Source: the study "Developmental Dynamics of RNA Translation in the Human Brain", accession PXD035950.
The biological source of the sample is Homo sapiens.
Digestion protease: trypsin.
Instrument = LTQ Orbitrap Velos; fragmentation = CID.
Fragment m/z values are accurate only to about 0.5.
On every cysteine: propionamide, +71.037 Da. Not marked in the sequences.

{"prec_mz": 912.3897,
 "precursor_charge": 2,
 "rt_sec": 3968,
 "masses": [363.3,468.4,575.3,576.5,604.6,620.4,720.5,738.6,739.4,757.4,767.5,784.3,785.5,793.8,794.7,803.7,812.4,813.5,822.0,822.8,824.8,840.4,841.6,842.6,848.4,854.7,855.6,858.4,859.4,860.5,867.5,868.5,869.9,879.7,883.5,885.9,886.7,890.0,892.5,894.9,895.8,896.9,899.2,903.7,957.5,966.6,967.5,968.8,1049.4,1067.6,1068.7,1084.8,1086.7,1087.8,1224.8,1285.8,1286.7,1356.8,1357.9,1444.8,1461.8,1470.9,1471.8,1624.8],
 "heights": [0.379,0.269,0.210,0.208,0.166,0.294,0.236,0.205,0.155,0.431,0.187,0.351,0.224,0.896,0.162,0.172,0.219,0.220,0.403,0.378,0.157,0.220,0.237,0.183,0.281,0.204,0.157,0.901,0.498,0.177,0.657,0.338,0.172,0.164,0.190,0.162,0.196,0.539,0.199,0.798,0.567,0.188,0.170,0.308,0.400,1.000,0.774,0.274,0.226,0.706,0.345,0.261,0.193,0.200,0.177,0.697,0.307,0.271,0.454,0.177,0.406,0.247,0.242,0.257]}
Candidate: AKYPDYEVTW(diox)ANDGY
Reliability: very likely
Elemental formula: C83H110N18O29; Calculated monoisotopic mass: 1822.7686 Da; Error: -2.1 ppm; Share of listed intensity explained: 51%; Bonds covered: 10 of 14; Protein: 14 kDa phosphohistidine phosphatase (PHPT1, Q9NRX4); Position in protein: 111-125; Species: Homo sapiens; Order not shown by the fragments: A1-Y3, P4-D5, D13-G14
Fragment ions: b3 363.3, y4 468.4, b5 575.3, b6-H2O 720.5, b6 738.6, y6 757.4, b14++ 822.0, y7-H2O 840.4, y7 858.4, y7 13C 859.4, b7 867.5, b7 13C 868.5, precursor-H2O++ 903.7, y8 957.5, b8 966.6, b8 13C 967.5, b9 1067.6, b9 13C 1068.7, b10 1285.8, b10 13C 1286.7, b11 1356.8, y12 1461.8, b12 1470.9, b12 13C 1471.8, y13 or b14-H2O 1624.8